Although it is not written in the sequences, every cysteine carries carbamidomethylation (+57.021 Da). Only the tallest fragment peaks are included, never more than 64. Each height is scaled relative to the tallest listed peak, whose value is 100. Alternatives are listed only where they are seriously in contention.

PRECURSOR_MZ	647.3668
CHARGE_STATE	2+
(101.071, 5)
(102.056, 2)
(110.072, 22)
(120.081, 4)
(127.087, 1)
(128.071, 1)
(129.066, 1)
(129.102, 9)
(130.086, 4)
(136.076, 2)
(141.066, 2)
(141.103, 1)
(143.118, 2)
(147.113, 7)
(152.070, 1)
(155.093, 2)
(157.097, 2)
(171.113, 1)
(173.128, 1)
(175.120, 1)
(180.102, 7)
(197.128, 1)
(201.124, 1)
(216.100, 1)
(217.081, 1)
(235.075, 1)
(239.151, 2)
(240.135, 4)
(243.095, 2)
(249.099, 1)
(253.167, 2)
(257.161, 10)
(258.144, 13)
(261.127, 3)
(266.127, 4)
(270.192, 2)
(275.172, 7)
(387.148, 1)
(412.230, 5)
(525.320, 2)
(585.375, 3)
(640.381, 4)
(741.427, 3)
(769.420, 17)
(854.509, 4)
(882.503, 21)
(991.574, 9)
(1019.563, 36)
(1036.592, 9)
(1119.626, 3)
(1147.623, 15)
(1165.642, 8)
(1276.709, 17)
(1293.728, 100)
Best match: LRLQEEIHQK 99%
PTMs: none
Explained intensity: 78%
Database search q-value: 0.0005
Source protein: Desmin (desma, F1R8W3)
Protein positions: 186-195
Species: Danio rerio
Precursor neutral mass: 1292.719 Da
Order taken from the database: L1-R2, L3-E5
Ions assigned: [(101.071, "Q immonium"), (102.056, "E immonium"), (110.072, "H immonium"), (129.102, "y1-H2O+"), (130.086, "y1-NH3+"), (147.113, "y1+"), (253.167, "b2-NH3+"), (257.161, "y2-H2O+"), (258.144, "y2-NH3+"), (266.127, "int HQ"), (270.192, "b2+"), (275.172, "y2+"), (387.148, "int QEE"), (412.230, "y3+"), (640.381, "b5+"), (741.427, "a6+"), (769.420, "b6+"), (854.509, "a7+"), (882.503, "b7+"), (991.574, "a8+"), (1019.563, "b8+"), (1119.626, "a9+"), (1147.623, "b9+"), (1293.728, "prec+")]

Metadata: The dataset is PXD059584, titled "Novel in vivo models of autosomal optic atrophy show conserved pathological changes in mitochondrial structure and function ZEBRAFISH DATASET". The sample derives from Danio rerio. The sample: material: larval heads. Protease for the digest: trypsin. Acquisition was done on Q Exactive. Fragment m/z values are singly charged equivalents where a charge could be assigned, and as recorded otherwise.